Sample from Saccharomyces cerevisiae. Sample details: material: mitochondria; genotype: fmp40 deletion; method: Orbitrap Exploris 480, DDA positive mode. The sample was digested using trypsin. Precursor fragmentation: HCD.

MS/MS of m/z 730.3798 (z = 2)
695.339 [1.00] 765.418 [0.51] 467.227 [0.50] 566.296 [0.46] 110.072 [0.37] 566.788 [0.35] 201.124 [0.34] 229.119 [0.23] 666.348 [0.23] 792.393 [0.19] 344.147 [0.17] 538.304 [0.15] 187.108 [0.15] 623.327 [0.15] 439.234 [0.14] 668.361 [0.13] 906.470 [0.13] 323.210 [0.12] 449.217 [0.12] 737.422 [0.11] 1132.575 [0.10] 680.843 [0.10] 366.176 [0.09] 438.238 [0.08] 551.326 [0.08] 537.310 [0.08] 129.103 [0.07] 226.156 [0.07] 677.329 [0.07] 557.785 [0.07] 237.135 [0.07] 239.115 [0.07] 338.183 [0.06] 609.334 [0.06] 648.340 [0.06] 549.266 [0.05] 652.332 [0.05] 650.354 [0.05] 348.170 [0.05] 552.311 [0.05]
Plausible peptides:
  VDLEIHSLYDQK 85%
Calculated monoisotopic mass: 1458.7355 Da
Backbone bonds with an ion: 4 of 11
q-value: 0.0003
Protein match: Uncharacterized protein YEL025C (YEL025C, P39991)
Position in protein: 658-669
Protein's organism: Saccharomyces cerevisiae
Neutral mass: 1458.745 Da
What each peak is:
110.072	imm. H
129.103	y1-H2O
187.108	a2
338.183	int(IHS)
467.227	int(EIHS)
557.785	y9-H2O++
566.788	y9++
623.327	y10++
648.340	y5-H2O
666.348	y5
680.843	y11++
1132.575	y9